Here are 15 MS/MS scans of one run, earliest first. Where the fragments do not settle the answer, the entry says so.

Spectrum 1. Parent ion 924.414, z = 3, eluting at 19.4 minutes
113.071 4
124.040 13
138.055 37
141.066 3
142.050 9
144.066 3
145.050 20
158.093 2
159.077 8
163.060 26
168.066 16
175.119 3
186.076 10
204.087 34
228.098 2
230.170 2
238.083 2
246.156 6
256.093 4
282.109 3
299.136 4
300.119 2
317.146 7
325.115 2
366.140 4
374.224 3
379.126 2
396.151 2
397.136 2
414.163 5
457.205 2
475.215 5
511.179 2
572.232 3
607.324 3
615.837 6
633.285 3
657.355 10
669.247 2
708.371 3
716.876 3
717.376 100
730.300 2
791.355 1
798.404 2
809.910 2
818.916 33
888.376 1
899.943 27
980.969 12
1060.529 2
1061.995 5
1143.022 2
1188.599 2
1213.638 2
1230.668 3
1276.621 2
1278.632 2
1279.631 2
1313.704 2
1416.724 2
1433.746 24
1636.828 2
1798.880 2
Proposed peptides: {"[TMT6plex]-GSPANVTEAR plus an N-glycan near 1541 Da; its composition is open": "90%"}
Matched peaks: 138.055 [HexNAc fragment]; 144.066 [HexNAc fragment]; 158.093 [y1-NH3]; 168.066 [HexNAc-2H2O]; 175.119 [y1]; 186.076 [HexNAc-H2O]; 204.087 [HexNAc]; 230.170 [tag ion]; 246.156 [y2]; 366.140 [HexHexNAc]; 374.224 [b2]; 615.837 [Y0^2]; 717.376 [Y1^2]; 818.916 [Y2^2]; 899.943 [Y3^2]; 980.969 [Y4^2]; 1061.995 [Y5^2]; 1230.668 [Y0]; 1433.746 [Y1]; 1636.828 [Y2]; 1798.880 [Y3]

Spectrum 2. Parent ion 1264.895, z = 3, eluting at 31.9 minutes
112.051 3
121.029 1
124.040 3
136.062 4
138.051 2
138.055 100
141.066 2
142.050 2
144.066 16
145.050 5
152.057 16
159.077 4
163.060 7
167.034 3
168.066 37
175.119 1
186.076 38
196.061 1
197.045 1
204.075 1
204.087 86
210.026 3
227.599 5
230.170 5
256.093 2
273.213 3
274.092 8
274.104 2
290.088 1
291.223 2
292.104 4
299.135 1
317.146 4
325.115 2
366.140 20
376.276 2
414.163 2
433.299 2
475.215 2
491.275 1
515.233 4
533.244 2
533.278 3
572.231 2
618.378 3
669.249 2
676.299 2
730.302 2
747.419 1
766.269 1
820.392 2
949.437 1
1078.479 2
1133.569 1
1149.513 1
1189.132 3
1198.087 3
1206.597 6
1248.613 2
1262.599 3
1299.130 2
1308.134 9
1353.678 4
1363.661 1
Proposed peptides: {"[TMT6plex]-TSDTGEEEAITNSTEANGK[TMT6plex], glycosylated (about 1378 Da of glycan, composition uncertain), taking the precursor as the M+2 isotope peak": "90%"}
Matched peaks: 138.055 [HexNAc fragment]; 141.066 [int. TG-H2O]; 144.066 [HexNAc fragment]; 159.077 [int. TG]; 168.066 [HexNAc-2H2O]; 186.076 [HexNAc-H2O]; 204.087 [HexNAc]; 230.170 [tag ion]; 256.093 [int. DTG-H2O]; 274.104 [int. DTG]; 366.140 [HexHexNAc]; 376.276 [y1]; 433.299 [y2]; 533.278 [b3]; 618.378 [y4]; 747.419 [y5]; 820.392 [b6]; 949.437 [b7]; 1078.479 [b8]; 1133.569 [y9-NH3]; 1149.513 [b9]; 1206.597 [Y0^2]; 1262.599 [b10]; 1308.134 [Y1^2]; 1363.661 [b11]

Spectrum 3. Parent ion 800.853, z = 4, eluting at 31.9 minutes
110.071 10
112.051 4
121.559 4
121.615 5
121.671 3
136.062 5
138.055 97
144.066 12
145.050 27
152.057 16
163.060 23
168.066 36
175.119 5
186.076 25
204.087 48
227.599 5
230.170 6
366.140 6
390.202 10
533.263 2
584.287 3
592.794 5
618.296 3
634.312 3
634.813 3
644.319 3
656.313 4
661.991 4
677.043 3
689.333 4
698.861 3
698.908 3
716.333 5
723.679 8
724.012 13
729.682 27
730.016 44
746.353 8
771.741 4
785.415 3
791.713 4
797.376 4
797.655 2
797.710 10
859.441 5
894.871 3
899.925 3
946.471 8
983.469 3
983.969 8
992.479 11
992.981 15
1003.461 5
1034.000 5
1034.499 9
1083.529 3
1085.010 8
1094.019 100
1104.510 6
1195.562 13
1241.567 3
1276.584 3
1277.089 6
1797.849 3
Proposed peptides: {"[TMT6plex]-C[Carbamidomethyl]PMAGISHTTWHSN[Glycan:HexNAc2Hex5]R": "90%"}
Bonds covered: 9 of 14; Protein: Lysosomal thioesterase PPT2 (Ppt2, O35448); Order not shown by the fragments: P2-M3, T10-N14
Matched peaks: 110.071 [H immonium]; 138.055 [HexNAc fragment]; 144.066 [HexNAc fragment]; 168.066 [HexNAc-2H2O]; 175.119 [y1]; 186.076 [HexNAc-H2O]; 204.087 [HexNAc]; 230.170 [tag ion]; 366.140 [HexHexNAc]; 390.202 [b1]; 533.263 [b8-H2O^2]; 592.794 [b9^2]; 618.296 [b3]; 634.312 [b10-H2O^2]; 634.813 [b10-H2O^2 iso1]; 661.991 [Y0^3]; 689.333 [b4]; 729.682 [Y1^3]; 730.016 [Y1^3 iso1]; 746.353 [b5]; 797.376 [Y2^3]; 797.710 [Y2^3 iso1]; 859.441 [b6]; 946.471 [b7]; 992.479 [Y0^2]; 992.981 [Y0^2 iso1]; 1083.529 [b8]; 1094.019 [Y1^2]; 1195.562 [Y2^2]; 1276.584 [Y3^2]; 1277.089 [Y3^2 iso1]

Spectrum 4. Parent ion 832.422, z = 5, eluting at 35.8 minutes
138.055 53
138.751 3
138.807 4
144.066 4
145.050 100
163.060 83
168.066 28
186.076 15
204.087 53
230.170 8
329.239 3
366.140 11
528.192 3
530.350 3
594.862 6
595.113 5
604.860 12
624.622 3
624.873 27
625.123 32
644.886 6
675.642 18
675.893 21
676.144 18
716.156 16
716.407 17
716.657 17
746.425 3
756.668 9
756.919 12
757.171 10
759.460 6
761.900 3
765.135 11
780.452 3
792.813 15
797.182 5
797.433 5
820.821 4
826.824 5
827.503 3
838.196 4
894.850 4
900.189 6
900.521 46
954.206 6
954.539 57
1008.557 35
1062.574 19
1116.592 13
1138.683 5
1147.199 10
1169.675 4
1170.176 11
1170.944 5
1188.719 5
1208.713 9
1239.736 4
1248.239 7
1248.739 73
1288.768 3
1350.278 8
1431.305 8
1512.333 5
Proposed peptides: {"[TMT6plex]-VLMK[TMT6plex]YDTHK[TMT6plex]NK[TMT6plex] plus an N-glycan near 1865 Da; its composition is open": "90%"}
Matched peaks: 138.055 [HexNAc fragment]; 144.066 [HexNAc fragment]; 168.066 [HexNAc-2H2O]; 186.076 [HexNAc-H2O]; 204.087 [HexNAc]; 230.170 [tag ion]; 329.239 [b1]; 366.140 [HexHexNAc]; 528.192 [Hex2HexNAc]; 604.860 [b6^2]; 624.873 [Y1^4]; 625.123 [Y1^4 iso1]; 675.642 [Y2^4]; 675.893 [Y2^4 iso1]; 676.144 [Y2^4 iso2]; 716.156 [Y3^4]; 716.407 [Y3^4 iso1]; 716.657 [Y3^4 iso2]; 756.668 [Y4^4]; 756.919 [Y4^4 iso1]; 757.171 [Y4^4 iso2]; 765.135 [Y0^3]; 797.182 [Y5^4]; 797.433 [Y5^4 iso1]; 900.521 [Y2^3]; 954.539 [Y3^3]; 1008.557 [Y4^3]; 1062.574 [Y5^3]; 1147.199 [Y0^2]; 1208.713 [b6]; 1248.739 [Y1^2]; 1350.278 [Y2^2]; 1431.305 [Y3^2]; 1512.333 [Y4^2]

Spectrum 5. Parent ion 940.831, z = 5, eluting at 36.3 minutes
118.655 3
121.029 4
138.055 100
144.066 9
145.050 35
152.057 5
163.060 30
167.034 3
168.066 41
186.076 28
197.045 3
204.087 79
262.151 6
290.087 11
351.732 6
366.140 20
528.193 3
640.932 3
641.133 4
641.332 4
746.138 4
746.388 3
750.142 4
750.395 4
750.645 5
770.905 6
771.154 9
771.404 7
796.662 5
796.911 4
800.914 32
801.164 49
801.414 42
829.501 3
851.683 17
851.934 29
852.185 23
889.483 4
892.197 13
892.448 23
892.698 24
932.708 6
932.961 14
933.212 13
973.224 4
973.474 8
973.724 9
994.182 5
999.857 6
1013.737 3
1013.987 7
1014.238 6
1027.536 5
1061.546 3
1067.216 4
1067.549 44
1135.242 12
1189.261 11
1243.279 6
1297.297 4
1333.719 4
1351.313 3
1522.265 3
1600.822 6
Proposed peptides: unidentified

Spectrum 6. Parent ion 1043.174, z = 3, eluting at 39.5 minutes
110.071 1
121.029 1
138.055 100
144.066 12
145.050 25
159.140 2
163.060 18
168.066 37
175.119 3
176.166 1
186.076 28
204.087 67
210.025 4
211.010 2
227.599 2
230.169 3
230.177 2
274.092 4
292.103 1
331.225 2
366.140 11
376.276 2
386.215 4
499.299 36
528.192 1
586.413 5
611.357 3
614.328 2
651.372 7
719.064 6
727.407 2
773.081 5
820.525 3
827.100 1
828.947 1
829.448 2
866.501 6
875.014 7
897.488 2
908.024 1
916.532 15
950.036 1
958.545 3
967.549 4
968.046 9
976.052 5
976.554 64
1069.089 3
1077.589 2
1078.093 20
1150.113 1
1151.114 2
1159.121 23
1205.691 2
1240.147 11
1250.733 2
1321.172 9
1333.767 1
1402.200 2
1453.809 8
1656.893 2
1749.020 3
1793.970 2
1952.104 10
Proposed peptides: {"[TMT6plex]-TNVSK[TMT6plex]FDLPNR carrying about 1379 Da of N-glycan of unsettled composition": "90%"}
Matched peaks: 138.055 [HexNAc fragment]; 144.066 [HexNAc fragment]; 168.066 [HexNAc-2H2O]; 175.119 [y1]; 186.076 [HexNAc-H2O]; 204.087 [HexNAc]; 230.169 [tag ion]; 366.140 [HexHexNAc]; 386.215 [y3]; 499.299 [y4]; 528.192 [Hex2HexNAc]; 614.328 [y5]; 651.372 [Y1^3]; 719.064 [Y2^3]; 773.081 [Y3^3]; 827.100 [Y4^3]; 875.014 [Y0^2]; 976.554 [Y1^2]; 1078.093 [Y2^2]; 1159.121 [Y3^2]; 1205.691 [y8]; 1240.147 [Y4^2]; 1250.733 [b7]; 1321.172 [Y5^2]; 1749.020 [Y0]; 1952.104 [Y1]

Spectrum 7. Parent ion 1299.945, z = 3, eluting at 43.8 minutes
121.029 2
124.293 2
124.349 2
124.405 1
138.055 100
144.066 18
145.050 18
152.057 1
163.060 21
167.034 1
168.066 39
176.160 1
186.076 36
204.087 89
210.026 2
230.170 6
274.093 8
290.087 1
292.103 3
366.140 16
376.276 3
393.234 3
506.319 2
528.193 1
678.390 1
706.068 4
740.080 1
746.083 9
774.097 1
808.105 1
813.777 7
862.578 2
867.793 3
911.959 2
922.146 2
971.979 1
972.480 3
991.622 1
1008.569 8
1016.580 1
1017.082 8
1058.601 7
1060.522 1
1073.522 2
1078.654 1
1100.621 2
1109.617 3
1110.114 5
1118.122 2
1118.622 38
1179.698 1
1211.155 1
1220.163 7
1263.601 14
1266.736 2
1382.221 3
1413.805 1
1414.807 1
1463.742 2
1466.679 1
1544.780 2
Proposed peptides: {"[TMT6plex]-YLNFSTSEK[TMT6plex]EK[TMT6plex] carrying about 1865 Da of N-glycan of unsettled composition": "90%"}
Matched peaks: 138.055 [HexNAc fragment]; 144.066 [HexNAc fragment]; 168.066 [HexNAc-2H2O]; 186.076 [HexNAc-H2O]; 204.087 [HexNAc]; 230.170 [tag ion]; 366.140 [HexHexNAc]; 376.276 [y1]; 393.234 [b1]; 506.319 [b2]; 528.193 [Hex2HexNAc]; 678.390 [Y0^3]; 746.083 [Y1^3]; 813.777 [Y2^3]; 862.578 [y3]; 867.793 [Y3^3]; 991.622 [y4]; 1017.082 [Y0^2]; 1078.654 [y5]; 1118.622 [Y1^2]; 1179.698 [y6]; 1220.163 [Y2^2]; 1266.736 [y7]; 1382.221 [Y4^2]; 1413.805 [y8]; 1414.807 [y8 iso1]

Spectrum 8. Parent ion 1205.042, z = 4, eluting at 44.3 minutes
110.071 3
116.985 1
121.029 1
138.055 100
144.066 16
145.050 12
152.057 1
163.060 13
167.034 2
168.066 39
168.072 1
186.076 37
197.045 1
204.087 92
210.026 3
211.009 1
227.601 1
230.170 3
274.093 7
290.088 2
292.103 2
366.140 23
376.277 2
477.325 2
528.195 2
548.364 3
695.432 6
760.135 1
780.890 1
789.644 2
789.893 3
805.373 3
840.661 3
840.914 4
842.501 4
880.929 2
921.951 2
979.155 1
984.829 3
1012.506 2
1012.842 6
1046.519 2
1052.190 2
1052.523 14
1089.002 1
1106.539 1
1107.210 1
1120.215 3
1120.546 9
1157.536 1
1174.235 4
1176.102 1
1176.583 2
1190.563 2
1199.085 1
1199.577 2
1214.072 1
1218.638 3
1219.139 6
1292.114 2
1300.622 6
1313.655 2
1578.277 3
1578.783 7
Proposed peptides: {"[TMT6plex]-VC[Carbamidomethyl]SNDNK[TMT6plex]TFDSSC[Carbamidomethyl]HFFATK[TMT6plex] plus an N-glycan near 1865 Da; its composition is open": "90%"}
Matched peaks: 110.071 [H immonium]; 138.055 [HexNAc fragment]; 144.066 [HexNAc fragment]; 168.066 [HexNAc-2H2O]; 186.076 [HexNAc-H2O]; 204.087 [HexNAc]; 230.170 [tag ion]; 366.140 [HexHexNAc]; 376.277 [y1]; 477.325 [y2]; 528.195 [Hex2HexNAc]; 548.364 [y3]; 695.432 [y4]; 789.644 [Y1^4]; 789.893 [Y1^4 iso1]; 805.373 [b5]; 842.501 [y5]; 880.929 [Y3^4]; 984.829 [Y0^3]; 1052.523 [Y1^3]; 1120.215 [Y2^3]; 1120.546 [Y2^3 iso1]; 1174.235 [Y3^3]; 1313.655 [y9]; 1578.277 [Y1^2]; 1578.783 [Y1^2 iso1]

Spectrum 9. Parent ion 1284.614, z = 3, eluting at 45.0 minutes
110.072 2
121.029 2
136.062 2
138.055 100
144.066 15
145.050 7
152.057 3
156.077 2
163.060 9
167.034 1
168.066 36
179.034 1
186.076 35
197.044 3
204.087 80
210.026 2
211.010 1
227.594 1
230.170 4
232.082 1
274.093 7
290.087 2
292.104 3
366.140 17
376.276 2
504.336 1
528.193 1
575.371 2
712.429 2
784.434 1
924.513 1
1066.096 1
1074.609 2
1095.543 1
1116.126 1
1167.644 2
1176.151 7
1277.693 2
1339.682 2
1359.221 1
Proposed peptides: {"[TMT6plex]-LENITTGTYTIHAQK[TMT6plex] plus an N-glycan near 1703 Da; its composition is open, taking the precursor as the M+1 isotope peak": "90%"}
Matched peaks: 110.072 [H immonium]; 138.055 [HexNAc fragment]; 144.066 [HexNAc fragment]; 168.066 [HexNAc-2H2O]; 186.076 [HexNAc-H2O]; 204.087 [HexNAc]; 230.170 [tag ion]; 366.140 [HexHexNAc]; 376.276 [y1]; 504.336 [y2]; 528.193 [Hex2HexNAc]; 575.371 [y3]; 712.429 [y4]; 784.434 [Y1^3]; 1074.609 [Y0^2]; 1176.151 [Y1^2]; 1277.693 [Y2^2]

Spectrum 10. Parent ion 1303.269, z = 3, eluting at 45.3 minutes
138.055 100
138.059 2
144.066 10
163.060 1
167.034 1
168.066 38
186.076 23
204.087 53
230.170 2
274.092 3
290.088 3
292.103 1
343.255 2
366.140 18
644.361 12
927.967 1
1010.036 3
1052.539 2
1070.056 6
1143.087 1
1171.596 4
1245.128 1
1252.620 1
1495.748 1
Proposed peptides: {"[TMT6plex]-LWDPSSHPGIQNISR carrying about 1972 Da of N-glycan of unsettled composition": "90%"}
Matched peaks: 138.055 [HexNAc fragment]; 144.066 [HexNAc fragment]; 168.066 [HexNAc-2H2O]; 186.076 [HexNAc-H2O]; 204.087 [HexNAc]; 230.170 [tag ion]; 343.255 [b1]; 366.140 [HexHexNAc]; 644.361 [b3]; 1052.539 [b7]; 1070.056 [Y1^2]; 1143.087 [Y1+Fuc^2]; 1171.596 [Y2^2]; 1252.620 [Y3^2]

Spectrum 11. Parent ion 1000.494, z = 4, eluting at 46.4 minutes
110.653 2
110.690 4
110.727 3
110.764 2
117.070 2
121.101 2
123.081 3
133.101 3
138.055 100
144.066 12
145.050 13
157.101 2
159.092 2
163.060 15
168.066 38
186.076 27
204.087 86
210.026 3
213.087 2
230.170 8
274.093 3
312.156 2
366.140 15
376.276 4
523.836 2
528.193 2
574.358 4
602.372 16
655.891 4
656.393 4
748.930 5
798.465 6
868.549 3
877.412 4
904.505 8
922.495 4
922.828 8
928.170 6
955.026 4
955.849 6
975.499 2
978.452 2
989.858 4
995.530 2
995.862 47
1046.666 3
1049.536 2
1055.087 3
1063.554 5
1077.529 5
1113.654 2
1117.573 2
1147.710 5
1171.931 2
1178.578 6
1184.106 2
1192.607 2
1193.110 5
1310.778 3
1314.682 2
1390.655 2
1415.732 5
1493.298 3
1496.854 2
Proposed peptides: {"[TMT6plex]-SQNDTVTPDVWYTSK[TMT6plex]PEK[TMT6plex], glycosylated (about 1216 Da of glycan, composition uncertain)": "90%"}
Matched peaks: 138.055 [HexNAc fragment]; 144.066 [HexNAc fragment]; 159.092 [W immonium]; 168.066 [HexNAc-2H2O]; 186.076 [HexNAc-H2O]; 204.087 [HexNAc]; 213.087 [int. PD]; 230.170 [tag ion]; 312.156 [int. PDV]; 366.140 [HexHexNAc]; 376.276 [y1]; 523.836 [y5^2]; 528.193 [Hex2HexNAc]; 574.358 [y6^2]; 602.372 [y3]; 655.891 [y7^2]; 656.393 [y7^2 iso1]; 748.930 [y8^2]; 798.465 [y9^2]; 904.505 [y11^2]; 928.170 [Y0^3]; 955.026 [y12^2]; 975.499 [b7]; 995.862 [Y1^3]; 1046.666 [y5]; 1055.087 [y14^2]; 1063.554 [Y2^3]; 1117.573 [Y3^3]; 1147.710 [y6]; 1310.778 [y7]; 1493.298 [Y1^2]; 1496.854 [y8]

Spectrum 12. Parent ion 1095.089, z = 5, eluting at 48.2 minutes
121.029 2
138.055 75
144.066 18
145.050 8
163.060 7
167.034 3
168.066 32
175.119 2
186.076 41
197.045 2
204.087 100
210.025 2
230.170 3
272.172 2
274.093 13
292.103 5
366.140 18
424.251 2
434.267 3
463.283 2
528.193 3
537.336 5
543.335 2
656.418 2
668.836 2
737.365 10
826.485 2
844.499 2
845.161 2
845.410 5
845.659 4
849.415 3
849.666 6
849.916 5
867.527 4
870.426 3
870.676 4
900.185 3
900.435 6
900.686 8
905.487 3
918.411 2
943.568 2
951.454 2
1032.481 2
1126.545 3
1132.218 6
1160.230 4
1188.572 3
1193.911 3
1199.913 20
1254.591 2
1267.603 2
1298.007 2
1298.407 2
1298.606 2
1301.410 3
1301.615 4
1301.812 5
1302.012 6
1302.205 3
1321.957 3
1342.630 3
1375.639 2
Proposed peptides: {"[TMT6plex]-ALEISTVTC[Carbamidomethyl]QLNC[Carbamidomethyl]SDHGHC[Carbamidomethyl]DSFTK[TMT6plex]R carrying about 2077 Da of N-glycan of unsettled composition": "90%"}
Matched peaks: 138.055 [HexNAc fragment]; 144.066 [HexNAc fragment]; 168.066 [HexNAc-2H2O]; 175.119 [y1]; 186.076 [HexNAc-H2O]; 204.087 [HexNAc]; 230.170 [tag ion]; 366.140 [HexHexNAc]; 434.267 [y5^2]; 528.193 [Hex2HexNAc]; 543.335 [b3]; 656.418 [b4]; 668.836 [y9^2]; 737.365 [y10^2]; 826.485 [b6-H2O]; 844.499 [b6]; 849.415 [Y0^4]; 849.666 [Y0^4 iso1]; 849.916 [Y0^4 iso2]; 867.527 [y5]; 900.185 [Y1^4]; 900.435 [Y1^4 iso1]; 900.686 [Y1^4 iso2]; 918.411 [y13^2]; 943.568 [b7]; 1132.218 [Y0^3]; 1199.913 [Y1^3]; 1267.603 [Y2^3]; 1375.639 [Y4^3]

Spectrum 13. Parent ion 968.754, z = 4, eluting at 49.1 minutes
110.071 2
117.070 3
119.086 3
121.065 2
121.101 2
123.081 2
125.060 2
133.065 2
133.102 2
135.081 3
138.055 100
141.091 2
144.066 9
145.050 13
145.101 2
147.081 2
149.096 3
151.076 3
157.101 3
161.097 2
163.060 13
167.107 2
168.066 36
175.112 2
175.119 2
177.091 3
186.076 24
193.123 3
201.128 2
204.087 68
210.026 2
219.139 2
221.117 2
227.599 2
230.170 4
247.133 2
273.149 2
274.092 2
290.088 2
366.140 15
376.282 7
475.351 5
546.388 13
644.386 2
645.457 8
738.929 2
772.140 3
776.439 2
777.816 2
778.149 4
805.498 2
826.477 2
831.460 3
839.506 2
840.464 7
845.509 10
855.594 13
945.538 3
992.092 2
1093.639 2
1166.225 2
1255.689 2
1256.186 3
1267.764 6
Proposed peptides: {"[TMT6plex]-K[TMT6plex]FHVNYTQPLVAVK[TMT6plex] with an N-glycan of about 1541 Da, composition not settled": "90%"}
Matched peaks: 110.071 [H immonium]; 138.055 [HexNAc fragment]; 144.066 [HexNAc fragment]; 168.066 [HexNAc-2H2O]; 186.076 [HexNAc-H2O]; 204.087 [HexNAc]; 366.140 [HexHexNAc]; 376.282 [y1]; 475.351 [y2]; 546.388 [y3]; 645.457 [y4]; 738.929 [b8^2]; 777.816 [Y0^3]; 778.149 [Y0^3 iso1]; 845.509 [Y1^3]; 855.594 [y6]; 1166.225 [Y0^2]; 1267.764 [Y1^2]

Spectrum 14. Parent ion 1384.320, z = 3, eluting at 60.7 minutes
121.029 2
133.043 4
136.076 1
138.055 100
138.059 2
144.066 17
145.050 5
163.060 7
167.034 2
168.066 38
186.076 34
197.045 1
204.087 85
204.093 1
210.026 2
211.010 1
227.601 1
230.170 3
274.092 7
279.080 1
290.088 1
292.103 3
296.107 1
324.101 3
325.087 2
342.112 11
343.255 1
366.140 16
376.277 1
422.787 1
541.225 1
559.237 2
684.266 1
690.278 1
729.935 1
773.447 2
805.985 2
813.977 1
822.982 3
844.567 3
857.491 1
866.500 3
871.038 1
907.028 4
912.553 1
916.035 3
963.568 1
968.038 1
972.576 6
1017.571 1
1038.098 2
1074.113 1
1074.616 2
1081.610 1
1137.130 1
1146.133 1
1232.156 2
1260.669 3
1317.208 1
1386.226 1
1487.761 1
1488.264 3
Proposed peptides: {"[TMT6plex]-LSGK[TMT6plex]PTNVSVSVIMSEGDGIC[Carbamidomethyl]Y plus an N-glycan near 1379 Da; its composition is open, taking the precursor as the M+1 isotope peak": "90%"}
Matched peaks: 133.043 [C(cam) immonium]; 136.076 [Y immonium]; 138.055 [HexNAc fragment]; 144.066 [HexNAc fragment]; 168.066 [HexNAc-2H2O]; 186.076 [HexNAc-H2O]; 204.087 [HexNAc]; 230.170 [tag ion]; 324.101 [y2-H2O]; 342.112 [y2]; 343.255 [b1]; 366.140 [HexHexNAc]; 422.787 [b4^2]; 684.266 [y6]; 805.985 [b12-NH3^2]; 844.567 [b4]; 871.038 [b13^2]; 1386.226 [Y0^2]; 1487.761 [Y1^2]; 1488.264 [Y1^2 iso1]

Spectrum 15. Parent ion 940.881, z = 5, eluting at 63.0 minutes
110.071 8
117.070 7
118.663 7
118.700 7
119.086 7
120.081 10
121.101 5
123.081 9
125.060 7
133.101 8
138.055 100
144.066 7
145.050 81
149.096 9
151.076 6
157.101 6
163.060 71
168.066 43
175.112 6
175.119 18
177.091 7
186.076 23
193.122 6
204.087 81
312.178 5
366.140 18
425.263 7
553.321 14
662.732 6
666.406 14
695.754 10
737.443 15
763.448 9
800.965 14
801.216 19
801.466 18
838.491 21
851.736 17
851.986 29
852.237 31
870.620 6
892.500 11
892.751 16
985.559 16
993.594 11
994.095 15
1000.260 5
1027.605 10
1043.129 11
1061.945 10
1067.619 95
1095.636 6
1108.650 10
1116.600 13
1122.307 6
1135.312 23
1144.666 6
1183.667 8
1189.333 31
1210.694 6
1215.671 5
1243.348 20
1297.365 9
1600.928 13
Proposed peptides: {"[TMT6plex]-LVK[TMT6plex]APPRNYSVVVMFTALQLHR with an N-glycan of about 1703 Da, composition not settled": "90%"}
Matched peaks: 110.071 [H immonium]; 120.081 [F immonium]; 138.055 [HexNAc fragment]; 144.066 [HexNAc fragment]; 168.066 [HexNAc-2H2O]; 175.119 [y1]; 186.076 [HexNAc-H2O]; 204.087 [HexNAc]; 312.178 [y2]; 366.140 [HexHexNAc]; 425.263 [y3]; 553.321 [y4]; 666.406 [y5]; 737.443 [y6]; 800.965 [Y1^4]; 801.216 [Y1^4 iso1]; 801.466 [Y1^4 iso2]; 838.491 [y7]; 851.736 [Y2^4]; 851.986 [Y2^4 iso1]; 852.237 [Y2^4 iso2]; 870.620 [b4]; 985.559 [y8]; 1067.619 [Y1^3]; 1116.600 [y9]; 1135.312 [Y2^3]; 1189.333 [Y3^3]; 1215.671 [y10]; 1243.348 [Y4^3]; 1297.365 [Y5^3]; 1600.928 [Y1^2]

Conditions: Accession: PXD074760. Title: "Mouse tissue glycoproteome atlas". The sample originates from Mus musculus. RIPA lysis, acetone precipitation, reduction/alkylation, trypsin digestion, TMT11plex labelling per tissue (5 male, 5 female, pooled reference), ZIC-HILIC glycopeptide enrichment; nanoLC on Aurora column, Orbitrap Exploris 240, positive DDA, stepped HCD for glycopeptides. Sample details: strain: C57BL/6N; material: small intestine; extract: glycopeptide enriched (ZIC-HILIC); sex: 5 male and 5 female mice plus pooled reference in one TMT set. Proteolysis was carried out with trypsin. Note that the data were acquired on Orbitrap Exploris 240 with HCD fragmentation.